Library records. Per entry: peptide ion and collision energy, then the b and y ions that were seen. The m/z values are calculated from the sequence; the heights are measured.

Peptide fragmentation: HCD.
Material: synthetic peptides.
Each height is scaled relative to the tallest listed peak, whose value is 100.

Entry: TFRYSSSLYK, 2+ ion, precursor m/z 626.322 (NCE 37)
829.384		100 [b7]
147.113		90 [y1]
942.468		87 [b8]
310.176		58 [y2]
1105.531		22 [b9]
405.224		12 [b3]
742.352		11 [b6]
847.420		7 [y7]
249.123		7 [b2]
568.288		4 [b4]
553.269		4 [b9++]
328.164		3 [b5++]
684.356		3 [y6]

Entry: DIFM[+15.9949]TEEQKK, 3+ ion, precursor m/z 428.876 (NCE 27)
528.755		100 [y8++]
762.399		35 [y6]
455.221		21 [y7++]
229.118		12 [b2]
147.113		9 [y1]
661.352		7 [y5]
532.309		6 [y4]
381.703		5 [y6++]
275.208		4 [y2]
909.435		4 [y7]
403.266		3 [y3]
585.297		2 [y9++]
376.187		1 [b3]
331.179		1 [y5++]

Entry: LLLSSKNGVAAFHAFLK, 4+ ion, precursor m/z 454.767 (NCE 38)
227.175		100 [b2]
147.113		44 [y1]
478.302		32 [y4]
260.197		26 [y2]
615.361		26 [y5]
904.504		24 [y8]
407.265		16 [y3]
833.467		15 [y7]
762.430		14 [y6]
308.184		12 [y5++]
705.399		10 [b14++]
1174.637		10 [y11]
651.870		10 [y12++]
381.719		7 [y6++]
452.756		6 [y8++]
1060.594		5 [y10]
1003.572		5 [y9]

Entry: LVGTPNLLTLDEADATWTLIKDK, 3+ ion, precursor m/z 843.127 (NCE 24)
1079.076		100 [y19++]
1158.110		79 [y21++]
213.160		54 [b2]
371.229		33 [b4]
270.181		11 [b3]
916.986		10 [y16++]
860.444		8 [y15++]
753.378		8 [y13++]
390.235		6 [y3]
1004.578		5 [y8]
1207.644		4 [y22++]
503.319		4 [y4]
973.528		4 [y17++]
1505.748		3 [y13]
1190.642		3 [y10]
1129.599		3 [y20++]
1030.549		3 [y18++]
903.530		3 [y7]
1075.615		3 [y9]
262.140		3 [y2]
717.451		3 [y6]
1261.679		3 [y11]
809.920		3 [y14++]
616.403		2 [y5]
1719.880		2 [y15]
1618.832		2 [y14]
1390.721		2 [y12]
538.311		2 [y9++]
502.792		2 [y8++]
695.864		1 [y12++]
808.493		1 [b8]
595.824		1 [y10++]
147.113		1 [y1]
631.343		1 [y11++]
695.409		1 [b7]
582.325		1 [b6]

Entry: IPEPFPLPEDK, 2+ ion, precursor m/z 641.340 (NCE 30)
942.493		100 [y8]
698.372		61 [y6]
584.798		59 [y10++]
488.235		47 [y4]
471.750		43 [y8++]
340.187		27 [b3]
211.144		22 [b2]
1071.536		18 [y9]
262.140		16 [y2]
1168.589		12 [y10]
845.440		9 [y7]
794.445		8 [b7]
681.361		7 [b6]
584.308		7 [b5]
147.113		7 [y1]
349.690		6 [y6++]
1020.540		5 [b9]
423.224		3 [y7++]
601.319		3 [y5]
437.239		3 [b4]
536.271		3 [y9++]
1135.567		3 [b10]
391.182		2 [y3]

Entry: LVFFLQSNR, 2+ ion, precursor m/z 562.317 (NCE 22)
911.473		100 [y7]
456.240		67 [y7++]
213.160		63 [b2]
764.405		38 [y6]
617.337		38 [y5]
504.252		32 [y4]
360.228		20 [b3]
376.194		16 [y3]
507.297		11 [b4]
620.381		7 [b5]
505.775		5 [y8++]
289.162		4 [y2]
1010.542		4 [y8]
748.439		3 [b6]
382.706		2 [y6++]
175.119		2 [y1]
835.471		1 [b7]
309.172		1 [y5++]

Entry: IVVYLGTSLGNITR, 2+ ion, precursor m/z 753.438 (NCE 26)
918.500		100 [y9]
213.160		39 [b2]
1031.584		35 [y10]
312.228		30 [b3]
1194.648		29 [y11]
475.292		24 [b4]
560.315		20 [y5]
861.479		18 [y8]
760.431		18 [y7]
1293.716		17 [y12]
673.399		11 [y6]
588.376		10 [b5]
647.362		6 [y12++]
276.167		5 [y2]
597.828		5 [y11++]
503.294		5 [y4]
516.296		4 [y10++]
645.397		3 [b6]
389.251		2 [y3]
175.119		2 [y1]
746.445		2 [b7]
833.477		1 [b8]
1230.709		1 [b12]
1392.785		1 [y13]
946.561		1 [b9]
1003.582		1 [b10]
1117.625		1 [b11]

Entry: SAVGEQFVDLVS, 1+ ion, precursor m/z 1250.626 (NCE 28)
719.336		100 [b7]
933.431		92 [b9]
1046.515		76 [b10]
818.404		60 [b8]
572.267		50 [b6]
1145.584		28 [b11]
444.209		28 [b5]
258.145		11 [b3]
315.166		6 [b4]
807.425		4 [y7]
159.076		3 [b2]
679.366		3 [y6]
1092.557		2 [y10]

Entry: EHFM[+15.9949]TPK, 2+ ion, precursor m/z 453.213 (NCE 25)
639.317		100 [y5]
388.692		47 [y6++]
267.109		42 [b2]
244.166		20 [y2]
492.249		16 [y4]
147.113		9 [y1]
345.213		7 [y3]
414.177		6 [b3]
662.260		3 [b5]

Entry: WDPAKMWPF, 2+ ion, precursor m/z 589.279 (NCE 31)
263.139		100 [y2]
438.725		85 [y7++]
876.444		60 [y7]
302.114		35 [b2]
449.218		18 [y3]
729.339		18 [b6]
779.391		11 [y6]
915.418		10 [b7]
708.354		9 [y5]
991.471		6 [y8]
166.086		1 [y1]
598.298		1 [b5]
506.739		1 [b8++]
580.259		1 [y4]
458.213		1 [b7++]
399.166		1 [b3]